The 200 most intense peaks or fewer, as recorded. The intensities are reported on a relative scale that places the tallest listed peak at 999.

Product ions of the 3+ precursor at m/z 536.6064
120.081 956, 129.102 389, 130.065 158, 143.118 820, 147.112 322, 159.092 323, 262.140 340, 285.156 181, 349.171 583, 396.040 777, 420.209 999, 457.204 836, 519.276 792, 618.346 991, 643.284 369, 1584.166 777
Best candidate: [+57.0215]-LNGDWFSIVVASDK
Reliability: leaning, 75%
Lower-ranked matches: anything else (doubtful, 25%)
What each peak is: y1 +K 147.112 | y2 +D 262.140 | y3 +S 349.171 | y4 +A 420.209 | y5 +V 519.276 | y6 +V 618.346 | b2 +[+57.0215]-LN 285.156 | b4 +GD 457.204 | b5 +W 643.284 | y1-H2O 129.102 | a1 143.118 | imm F 120.081 | imm W 159.092

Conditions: The analysed material came from Rattus norvegicus. Conditions of this sample: method: nanoLC-MS/MS, data-dependent acquisition, label-free. The sample was digested using trypsin.